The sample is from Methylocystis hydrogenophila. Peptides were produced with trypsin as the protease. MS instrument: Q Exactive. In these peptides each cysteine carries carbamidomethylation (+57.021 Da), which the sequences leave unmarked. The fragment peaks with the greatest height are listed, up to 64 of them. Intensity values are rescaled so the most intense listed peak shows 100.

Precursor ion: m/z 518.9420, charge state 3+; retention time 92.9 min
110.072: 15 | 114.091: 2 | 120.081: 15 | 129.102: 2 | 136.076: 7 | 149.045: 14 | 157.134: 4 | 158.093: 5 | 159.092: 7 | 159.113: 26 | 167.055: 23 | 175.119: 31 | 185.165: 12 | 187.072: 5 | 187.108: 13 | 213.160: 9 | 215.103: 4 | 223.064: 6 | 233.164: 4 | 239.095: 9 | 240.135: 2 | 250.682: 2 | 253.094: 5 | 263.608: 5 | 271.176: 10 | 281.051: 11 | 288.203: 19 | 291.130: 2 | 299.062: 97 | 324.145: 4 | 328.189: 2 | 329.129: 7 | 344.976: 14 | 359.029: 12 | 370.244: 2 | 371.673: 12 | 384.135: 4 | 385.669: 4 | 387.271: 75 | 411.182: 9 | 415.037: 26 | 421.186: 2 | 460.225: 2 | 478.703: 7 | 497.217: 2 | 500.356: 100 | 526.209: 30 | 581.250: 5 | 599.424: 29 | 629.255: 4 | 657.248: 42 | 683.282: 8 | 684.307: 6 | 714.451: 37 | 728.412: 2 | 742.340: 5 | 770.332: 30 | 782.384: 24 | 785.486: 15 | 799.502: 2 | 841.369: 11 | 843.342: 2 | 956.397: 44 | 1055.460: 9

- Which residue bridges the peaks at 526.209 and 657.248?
  They sit 131.039 apart, and that matches methionine (M) (residue mass 131.040).

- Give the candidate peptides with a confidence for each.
  CLHDMLADVIVLR - 99%

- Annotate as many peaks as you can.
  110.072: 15 [H immonium] | 114.091: 2 [none] | 120.081: 15 [none] | 129.102: 2 [none] | 136.076: 7 [none] | 149.045: 14 [none] | 157.134: 4 [none] | 158.093: 5 [y(1)-17] | 159.092: 7 [none] | 159.113: 26 [none] | 167.055: 23 [none] | 175.119: 31 [y(1)] | 185.165: 12 [internal VI-28] | 187.072: 5 [internal AD] | 187.108: 13 [internal DV-28] | 213.160: 9 [internal VI] | 215.103: 4 [internal DV] | 223.064: 6 [none] | 233.164: 4 [none] | 239.095: 9 [none] | 240.135: 2 [none] | 250.682: 2 [y(4)^2] | 253.094: 5 [internal HD] | 263.608: 5 [b(4)^2] | 271.176: 10 [y(2)-17] | 281.051: 11 [none] | 288.203: 19 [y(2)] | 291.130: 2 [none] | 299.062: 97 [none] | 324.145: 4 [none] | 328.189: 2 [internal DVI] | 329.129: 7 [b(5)^2] | 344.976: 14 [none] | 359.029: 12 [none] | 370.244: 2 [y(3)-17] | 371.673: 12 [none] | 384.135: 4 [internal HDM] | 385.669: 4 [b(6)^2] | 387.271: 75 [y(3)] | 411.182: 9 [b(3)] | 415.037: 26 [none] | 421.186: 2 [b(7)^2] | 460.225: 2 [none] | 478.703: 7 [b(8)^2] | 497.217: 2 [internal LHDM] | 500.356: 100 [y(4)] | 526.209: 30 [b(4)] | 581.250: 5 [none] | 599.424: 29 [y(5)] | 629.255: 4 [a(5)] | 657.248: 42 [b(5)] | 683.282: 8 [none] | 684.307: 6 [none] | 714.451: 37 [y(6)] | 728.412: 2 [none] | 742.340: 5 [a(6)] | 770.332: 30 [b(6)] | 782.384: 24 [none] | 785.486: 15 [y(7)] | 799.502: 2 [none] | 841.369: 11 [b(7)] | 843.342: 2 [none] | 956.397: 44 [b(8)] | 1055.460: 9 [b(9)]

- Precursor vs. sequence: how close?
  The deviation from the calculated m/z of 518.9425 is -1.0 ppm.

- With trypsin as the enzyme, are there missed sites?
  No site was missed.